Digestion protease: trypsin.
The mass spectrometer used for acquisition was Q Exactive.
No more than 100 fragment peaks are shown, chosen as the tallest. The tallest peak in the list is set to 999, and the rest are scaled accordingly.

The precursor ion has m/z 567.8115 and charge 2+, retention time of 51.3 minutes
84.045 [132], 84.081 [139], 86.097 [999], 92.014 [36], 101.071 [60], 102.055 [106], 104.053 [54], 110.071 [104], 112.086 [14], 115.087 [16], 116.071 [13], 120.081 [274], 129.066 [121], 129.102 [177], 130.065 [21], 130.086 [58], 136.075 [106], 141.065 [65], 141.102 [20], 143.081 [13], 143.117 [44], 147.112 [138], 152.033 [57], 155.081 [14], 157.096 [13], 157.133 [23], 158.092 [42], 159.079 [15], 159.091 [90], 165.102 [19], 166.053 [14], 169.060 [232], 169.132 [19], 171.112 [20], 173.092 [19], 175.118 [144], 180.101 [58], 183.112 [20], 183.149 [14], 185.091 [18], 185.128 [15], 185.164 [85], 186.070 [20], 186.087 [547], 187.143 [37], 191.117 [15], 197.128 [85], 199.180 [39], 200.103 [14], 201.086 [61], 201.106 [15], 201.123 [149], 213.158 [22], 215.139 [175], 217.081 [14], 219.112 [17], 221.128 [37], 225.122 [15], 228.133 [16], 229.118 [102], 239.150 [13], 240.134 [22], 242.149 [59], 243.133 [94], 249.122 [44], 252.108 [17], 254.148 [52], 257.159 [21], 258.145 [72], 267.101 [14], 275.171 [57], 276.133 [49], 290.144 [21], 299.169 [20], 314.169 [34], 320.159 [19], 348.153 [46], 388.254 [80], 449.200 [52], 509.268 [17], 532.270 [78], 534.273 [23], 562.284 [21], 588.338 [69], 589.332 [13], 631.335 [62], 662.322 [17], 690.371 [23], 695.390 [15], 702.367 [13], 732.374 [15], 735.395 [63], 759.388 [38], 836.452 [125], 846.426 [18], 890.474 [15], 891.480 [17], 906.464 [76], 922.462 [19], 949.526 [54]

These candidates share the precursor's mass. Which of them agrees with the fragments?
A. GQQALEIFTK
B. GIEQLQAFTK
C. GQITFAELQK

C = GQITFAELQK. In terms of matched b and y ions, the counts are 3 for A, 2 for B and 9 for C.

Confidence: 0.99
Assignments: {"imm. E-H2O": 84.045, "imm. K-NH3": 84.081, "imm. L/I": 86.097, "imm. Q": 101.071, "imm. E": 102.055, "imm. F": 120.081, "y1-H2O+": 129.102, "y1-NH3+": 130.086, "y1+": 147.112, "a2+": 158.092, "b2-NH3+": 169.060, "int. AE-CO": 173.092, "b2+": 186.087, "int. IT-CO": 187.143, "int. FA-CO": 191.117, "int. IT-H2O": 197.128, "int. AE": 201.086, "int. IT": 215.139, "int. FA": 219.112, "int. TF-CO": 221.128, "int. EL-H2O": 225.122, "int. QI": 242.149, "int. EL": 243.133, "int. TF": 249.122, "y2-H2O+": 257.159, "y2-NH3+": 258.145, "y2+": 275.171, "b3+": 299.169, "int. AEL": 314.169, "int. TFA": 320.159, "int. FAE": 348.153, "y3+": 388.254, "int. TFAE": 449.200, "y5+": 588.338, "y6+": 735.395, "y7+": 836.452, "y8+": 949.526}